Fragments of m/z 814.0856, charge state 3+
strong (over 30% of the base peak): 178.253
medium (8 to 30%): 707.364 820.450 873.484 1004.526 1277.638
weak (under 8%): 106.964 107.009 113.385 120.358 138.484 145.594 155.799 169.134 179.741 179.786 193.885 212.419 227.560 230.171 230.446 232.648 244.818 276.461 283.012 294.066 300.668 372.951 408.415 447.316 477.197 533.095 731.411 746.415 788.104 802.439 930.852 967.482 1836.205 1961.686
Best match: [+229.1629]-NYEAIM[+15.9949]PVC[+57.0215]IMAAGLGELSR
How sure: fairly confident
Also possible: nothing close
PTMs: a TMT 6/10/11-plex tag on the N-terminus, oxidation on M6 and carbamidomethylation on C9
Molecular formula: C102[13C]4H175N26[15N]O32S3
Theoretical neutral mass: 2439.2163 Da
Backbone bonds with an ion: 8 of 19
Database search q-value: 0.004
Protein: 3-chloro-4-hydroxyphenylacetate reductive dehalogenase (cprA, P81594)
Taxon: Desulfitobacterium hafniense
Observed mass: 2439.235 Da
Fragment assignments: 230.171 [tag ion] | 707.364 [b4+] | 731.411 [y7+] | 802.439 [y8+] | 820.450 [b5+] | 873.484 [y9+] | 967.482 [b6+] | 1004.526 [y10+] | 1277.638 [y12+]

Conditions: Origin (species): Desulfitobacterium hafniense DCB-2. Conditions of this sample: strain: DCB-2; material: cells; extract: OFF-Gel peptide fraction; fraction: 02. Protein cleavage by trypsin. Measured on Orbitrap Fusion Lumos (HCD).